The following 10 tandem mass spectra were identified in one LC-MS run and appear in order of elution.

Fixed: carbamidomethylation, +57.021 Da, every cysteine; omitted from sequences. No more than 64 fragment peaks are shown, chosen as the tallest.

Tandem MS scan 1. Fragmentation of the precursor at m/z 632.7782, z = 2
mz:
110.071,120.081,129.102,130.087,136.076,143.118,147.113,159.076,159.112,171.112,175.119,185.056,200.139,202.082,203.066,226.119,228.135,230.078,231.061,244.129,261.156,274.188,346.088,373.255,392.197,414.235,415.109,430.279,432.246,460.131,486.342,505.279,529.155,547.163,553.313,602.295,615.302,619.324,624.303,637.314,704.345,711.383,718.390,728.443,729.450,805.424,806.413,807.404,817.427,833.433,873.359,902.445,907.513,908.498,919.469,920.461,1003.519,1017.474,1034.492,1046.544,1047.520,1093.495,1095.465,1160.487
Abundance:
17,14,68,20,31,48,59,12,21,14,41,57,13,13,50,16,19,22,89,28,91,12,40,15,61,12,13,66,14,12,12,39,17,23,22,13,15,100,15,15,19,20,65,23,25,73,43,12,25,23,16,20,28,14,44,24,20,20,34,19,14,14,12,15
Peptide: DDDNSVNLMNK
How sure: very high, 99%
Also possible: none close
Fragment annotation: 619.32 (y5); 261.16 (y2); 231.06 (b2); 805.42 (y7); 129.10 (y1-H2O); 718.39 (y6); 392.20 (y3); 147.11 (y1); 203.07 (a2); 919.47 (y8); 346.09 (b3); 505.28 (y4); 1034.49 (y9); 244.13 (y2-NH3); 547.16 (b5); 230.08 (int. DN); 1017.47 (y9-NH3); 130.09 (y1-NH3); 902.45 (y8-NH3); 228.14 (int. NL); 529.16 (b5-H2O); 873.36 (b8); 200.14 (int. NL-CO); 202.08 (int. NS); 602.30 (y5-NH3); 414.24 (int. SVNL); 460.13 (b4)

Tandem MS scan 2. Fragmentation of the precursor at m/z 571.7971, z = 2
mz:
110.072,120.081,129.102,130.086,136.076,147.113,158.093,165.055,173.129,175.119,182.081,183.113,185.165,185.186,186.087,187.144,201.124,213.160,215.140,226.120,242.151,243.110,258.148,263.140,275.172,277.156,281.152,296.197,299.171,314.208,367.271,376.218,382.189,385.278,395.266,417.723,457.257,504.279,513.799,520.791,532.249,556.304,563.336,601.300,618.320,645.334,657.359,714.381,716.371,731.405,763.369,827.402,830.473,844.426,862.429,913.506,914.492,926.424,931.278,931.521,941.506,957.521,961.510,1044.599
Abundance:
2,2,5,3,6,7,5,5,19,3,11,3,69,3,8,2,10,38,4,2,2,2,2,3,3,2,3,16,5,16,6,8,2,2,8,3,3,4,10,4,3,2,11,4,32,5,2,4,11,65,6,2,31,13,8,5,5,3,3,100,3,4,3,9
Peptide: NALQALQNDR
How sure: high, 90%
Also possible: none close
Fragment annotation: 844.43 (y7); 716.37 (y6); 186.09 (b2); 299.17 (b3); 645.33 (y5); 158.09 (a2); 957.52 (y8); 175.12 (y1); 532.25 (y4); 827.40 (y7-NH3)
Another precursor seems to contribute: VLTVINQTQK, charge 2, m/z 572.34; its peaks: 147.11 (y1); 213.16 (b2); 275.17 (y2); 314.21 (b3); 376.22 (y3); 504.28 (y4); 618.32 (y5); 731.41 (y6); 830.47 (y7); 931.52 (y8)

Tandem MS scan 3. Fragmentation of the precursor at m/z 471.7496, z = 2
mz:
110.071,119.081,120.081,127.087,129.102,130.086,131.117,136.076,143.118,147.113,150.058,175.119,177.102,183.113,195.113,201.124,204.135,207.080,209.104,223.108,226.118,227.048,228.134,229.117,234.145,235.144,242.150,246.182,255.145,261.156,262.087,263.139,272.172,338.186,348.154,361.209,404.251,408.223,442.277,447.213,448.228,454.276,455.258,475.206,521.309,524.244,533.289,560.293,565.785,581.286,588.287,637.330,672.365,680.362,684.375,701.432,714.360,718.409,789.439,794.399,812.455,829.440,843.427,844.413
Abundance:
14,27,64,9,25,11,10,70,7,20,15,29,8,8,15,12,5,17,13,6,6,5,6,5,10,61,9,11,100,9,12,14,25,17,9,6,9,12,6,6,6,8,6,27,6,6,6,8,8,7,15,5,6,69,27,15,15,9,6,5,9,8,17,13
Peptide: VYFEAVSK
How sure: very high, 99%
Also possible: none close
Fragment annotation: 136.08 (immonium Y); 680.36 (y6); 120.08 (immonium F); 235.14 (a2); 129.10 (y1-H2O); 147.11 (y1); 843.43 (y7); 263.14 (b2); 130.09 (y1-NH3); 234.15 (y2); 404.25 (y4); 348.15 (int. FEA); 533.29 (y5)

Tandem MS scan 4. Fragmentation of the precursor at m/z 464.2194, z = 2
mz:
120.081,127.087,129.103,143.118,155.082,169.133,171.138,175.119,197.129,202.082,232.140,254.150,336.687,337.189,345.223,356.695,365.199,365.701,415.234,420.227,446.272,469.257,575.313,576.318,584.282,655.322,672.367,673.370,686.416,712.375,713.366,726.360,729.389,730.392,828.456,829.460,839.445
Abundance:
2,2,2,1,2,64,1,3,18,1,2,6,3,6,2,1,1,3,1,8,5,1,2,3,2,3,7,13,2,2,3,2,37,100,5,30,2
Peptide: NSAADFFR
How sure: high, 90%
Also possible: none close
Fragment annotation: 175.12 (y1); 655.32 (y5); 726.36 (y6); 120.08 (immonium F); 584.28 (y4); 469.26 (y3); 202.08 (b2)

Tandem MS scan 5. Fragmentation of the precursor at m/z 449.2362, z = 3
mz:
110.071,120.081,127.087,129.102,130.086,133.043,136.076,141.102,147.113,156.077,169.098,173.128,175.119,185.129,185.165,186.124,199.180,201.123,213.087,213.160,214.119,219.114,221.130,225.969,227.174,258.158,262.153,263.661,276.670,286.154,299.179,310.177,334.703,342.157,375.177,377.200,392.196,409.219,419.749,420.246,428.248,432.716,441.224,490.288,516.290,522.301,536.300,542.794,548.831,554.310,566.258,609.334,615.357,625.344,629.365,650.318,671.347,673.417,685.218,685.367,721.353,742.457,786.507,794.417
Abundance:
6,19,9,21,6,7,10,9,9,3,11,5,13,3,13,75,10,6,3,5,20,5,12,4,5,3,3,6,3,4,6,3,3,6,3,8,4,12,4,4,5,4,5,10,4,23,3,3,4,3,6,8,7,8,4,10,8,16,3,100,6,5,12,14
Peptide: GFHVIAACLTEK
How sure: very high, 99%
Also possible: none close
Fragment annotation: 129.10 (y1-H2O); 120.08 (immonium F); 650.32 (y5); 490.29 (y4); 147.11 (y1); 625.34 (b6); 377.20 (y3); 133.04 (immonium C(cam)); 130.09 (y1-NH3); 342.16 (b3); 110.07 (immonium H); 721.35 (y6); 441.22 (b4); 536.30 (b5-H2O); 554.31 (b5)

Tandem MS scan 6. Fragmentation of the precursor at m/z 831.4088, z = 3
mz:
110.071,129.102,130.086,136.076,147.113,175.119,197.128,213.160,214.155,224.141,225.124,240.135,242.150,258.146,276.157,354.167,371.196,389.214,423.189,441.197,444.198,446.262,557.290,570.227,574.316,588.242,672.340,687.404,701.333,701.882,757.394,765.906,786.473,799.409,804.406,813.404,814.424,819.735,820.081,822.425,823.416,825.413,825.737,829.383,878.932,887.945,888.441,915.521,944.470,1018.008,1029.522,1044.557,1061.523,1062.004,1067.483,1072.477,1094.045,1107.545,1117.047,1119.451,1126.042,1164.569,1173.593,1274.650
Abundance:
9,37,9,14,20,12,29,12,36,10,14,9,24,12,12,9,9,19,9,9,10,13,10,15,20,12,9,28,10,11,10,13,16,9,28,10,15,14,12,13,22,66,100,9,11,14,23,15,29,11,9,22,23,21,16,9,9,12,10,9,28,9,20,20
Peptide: QLESM[+15.9949]LEDQKTEEEVIQAVEK
How sure: very high, 99%
Also possible: none close
Fragment annotation: 825.74 (precursor-NH3^3); 825.41 (precursor-H2O^3); 129.10 (y1-H2O); 214.16 (a2); 944.47 (y16^2); 1126.04 (y19^2); 687.40 (y6); 242.15 (b2); 888.44 (y15^2 iso1); 1061.52 (y18^2); 823.42 (y14^2); 1044.56 (y9); 147.11 (y1); 1173.59 (y10); 1274.65 (y11); 574.32 (y5); 786.47 (y7); 915.52 (y8); 814.42 (y14-H2O^2); 887.95 (y15^2); 225.12 (b2-NH3); 446.26 (y4); 765.91 (y13^2); 276.16 (y2); 213.16 (int. VI); 258.15 (y2-H2O); 588.24 (b5-NH3); 1018.01 (y17^2); 701.88 (y12^2); 878.93 (y15-H2O^2); 557.29 (y5-NH3); 757.39 (y13-NH3^2); 224.14 (b2-H2O); 1117.05 (y19-H2O^2); 1029.52 (y18-CH4SO^2); 1094.05 (y19-CH4SO^2); 354.17 (b3-NH3); 829.38 (b7-H2O); 1164.57 (b20-H2O^2); 130.09 (y1-NH3); 1072.48 (b9-H2O); 441.20 (b4-NH3); 371.20 (b3)

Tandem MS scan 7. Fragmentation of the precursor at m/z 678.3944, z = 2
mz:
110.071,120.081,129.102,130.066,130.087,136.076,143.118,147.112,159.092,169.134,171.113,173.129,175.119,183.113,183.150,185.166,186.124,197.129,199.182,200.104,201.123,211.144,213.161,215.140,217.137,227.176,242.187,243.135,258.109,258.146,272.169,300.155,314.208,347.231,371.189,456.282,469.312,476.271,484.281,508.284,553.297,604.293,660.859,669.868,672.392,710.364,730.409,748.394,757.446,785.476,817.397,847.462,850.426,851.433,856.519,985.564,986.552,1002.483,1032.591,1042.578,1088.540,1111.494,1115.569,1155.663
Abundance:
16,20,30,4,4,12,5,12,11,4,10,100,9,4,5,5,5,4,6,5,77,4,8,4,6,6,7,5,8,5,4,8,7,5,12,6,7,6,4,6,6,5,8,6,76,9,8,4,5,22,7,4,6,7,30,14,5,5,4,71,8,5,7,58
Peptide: TVLGEALPVESLK
How sure: very high, 99%
Also possible: none close
Fragment annotation: 173.13 (a2); 201.12 (b2); 672.39 (y6); 1042.58 (y10); 1155.66 (y11); 129.10 (y1-H2O); 856.52 (y8); 785.48 (y7); 985.56 (y9); 147.11 (y1); 171.11 (int. LG); 213.16 (int. VL); 300.16 (int. LGE); 258.11 (int. GEA); 242.19 (y2-H2O); 314.21 (b3); 476.27 (y4); 553.30 (b6-H2O); 347.23 (y3); 183.15 (int. LP-CO); 185.17 (int. VL-CO); 143.12 (int. LG-CO); 130.09 (y1-NH3); 197.13 (int. PV); 484.28 (y9-H2O^2); 211.14 (int. LP); 183.11 (b2-H2O); 169.13 (int. PV-CO)

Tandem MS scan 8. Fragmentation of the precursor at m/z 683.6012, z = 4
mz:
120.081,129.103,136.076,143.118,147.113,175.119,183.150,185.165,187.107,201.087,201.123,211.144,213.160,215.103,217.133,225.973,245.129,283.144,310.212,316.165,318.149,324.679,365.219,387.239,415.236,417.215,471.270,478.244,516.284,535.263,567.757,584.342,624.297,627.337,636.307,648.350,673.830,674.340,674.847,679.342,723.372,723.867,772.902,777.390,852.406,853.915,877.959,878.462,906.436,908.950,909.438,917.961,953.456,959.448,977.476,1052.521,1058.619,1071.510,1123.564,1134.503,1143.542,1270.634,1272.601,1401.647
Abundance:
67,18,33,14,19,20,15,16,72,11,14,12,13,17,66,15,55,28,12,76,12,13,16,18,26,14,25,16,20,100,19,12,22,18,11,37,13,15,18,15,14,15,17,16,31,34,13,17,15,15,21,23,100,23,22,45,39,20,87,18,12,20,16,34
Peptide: GLM[+15.9949]VVTGSESPIVVVLSGSM[+15.9949]EPAFHR
How sure: high, 90%
Also possible: none close
Fragment annotation: 316.17 (int. PAF); 120.08 (immonium F); 959.45 (b10-H2O); 624.30 (y11^2); 977.48 (b10); 175.12 (y1); 516.28 (b5); 567.76 (y10^2); 627.34 (y5); 1134.50 (y10); 772.90 (y14^2); 878.46 (y16^2 iso1); 679.34 (precursor-NH3^4); 417.22 (b4); 143.12 (a2); 723.37 (y13^2); 877.96 (y16^2); 673.83 (y12^2); 318.15 (b3); 310.21 (int. PIV)
Another precursor seems to contribute: DVQTTFHEIAEEIGGM[+15.9949]VR, charge 3, m/z 683.33; its peaks: 215.10 (b2); 478.24 (y4); 648.35 (y6); 777.39 (y7); 906.44 (y8); 1071.51 (b9)

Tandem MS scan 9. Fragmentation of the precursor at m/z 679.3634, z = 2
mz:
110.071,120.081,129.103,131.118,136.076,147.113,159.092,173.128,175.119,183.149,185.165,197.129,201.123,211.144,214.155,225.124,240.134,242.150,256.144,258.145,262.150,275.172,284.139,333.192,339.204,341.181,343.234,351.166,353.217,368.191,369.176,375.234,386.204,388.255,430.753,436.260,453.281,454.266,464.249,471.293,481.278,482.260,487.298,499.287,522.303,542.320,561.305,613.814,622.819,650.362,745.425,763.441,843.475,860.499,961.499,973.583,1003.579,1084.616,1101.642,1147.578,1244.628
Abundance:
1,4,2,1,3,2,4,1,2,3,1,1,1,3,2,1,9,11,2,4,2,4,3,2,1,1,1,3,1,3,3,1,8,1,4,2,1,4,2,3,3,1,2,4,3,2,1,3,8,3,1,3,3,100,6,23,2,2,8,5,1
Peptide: LPWTDALEVWK
How sure: high, 90%
Also possible: none close
Fragment annotation: 622.82 (y10^2); 961.50 (y8); 1147.58 (y9); 159.09 (immonium W); 183.15 (a2); 613.81 (y10-H2O^2); 211.14 (b2); 147.11 (y1); 333.19 (y2); 129.10 (y1-H2O); 1244.63 (y10); 745.43 (y6); 561.31 (y4)
Another precursor seems to contribute: GSLQLPLQFLSR, charge 2, m/z 679.89; its peaks: 175.12 (y1); 258.15 (b3); 262.15 (y2); 375.23 (y3); 386.20 (b4); 499.29 (b5); 522.30 (y4); 650.36 (y5); 763.44 (y6); 860.50 (y7); 973.58 (y8); 1101.64 (y9)

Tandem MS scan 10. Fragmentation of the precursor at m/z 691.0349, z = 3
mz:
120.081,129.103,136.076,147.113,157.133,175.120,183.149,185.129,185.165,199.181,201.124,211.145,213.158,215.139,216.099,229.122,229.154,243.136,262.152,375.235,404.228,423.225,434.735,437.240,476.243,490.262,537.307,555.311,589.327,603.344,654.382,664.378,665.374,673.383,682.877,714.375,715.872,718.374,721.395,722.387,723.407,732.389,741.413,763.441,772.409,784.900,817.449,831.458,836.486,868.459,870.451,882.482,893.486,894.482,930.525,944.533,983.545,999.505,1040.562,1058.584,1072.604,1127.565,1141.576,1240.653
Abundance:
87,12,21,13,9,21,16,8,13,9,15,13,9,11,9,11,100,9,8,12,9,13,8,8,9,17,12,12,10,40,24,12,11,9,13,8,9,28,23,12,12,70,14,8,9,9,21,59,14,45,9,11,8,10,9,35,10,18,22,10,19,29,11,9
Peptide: LPPEVANFMQLVELDISR
How sure: very high, 99%
Also possible: none close
Fragment annotation: 120.08 (immonium F); 732.39 (y6); 831.46 (y7); 868.46 (b8); 603.34 (y5); 944.53 (y8); 1127.57 (b10); 721.40 (b7); 175.12 (y1); 1072.60 (y9); 999.51 (b9); 490.26 (y4); 183.15 (a2); 201.12 (int. IS); 185.17 (int. LV-CO); 211.15 (b2); 423.23 (int. PPEV); 375.24 (y3); 215.14 (int. EL-CO); 1240.65 (b11); 213.16 (int. LV); 243.14 (int. EL); 714.38 (y6-H2O); 262.15 (y2); 437.24 (b4)

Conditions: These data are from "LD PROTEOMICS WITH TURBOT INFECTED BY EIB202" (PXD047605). The sample under study is from Scophthalmus maximus. Sample conditions: material: liver lipid droplets; time: 48 hours post-injection; treatment: PBS injection (control). Peptides were produced with trypsin as the protease. Recorded with HCD fragmentation (instrument: Q Exactive HF).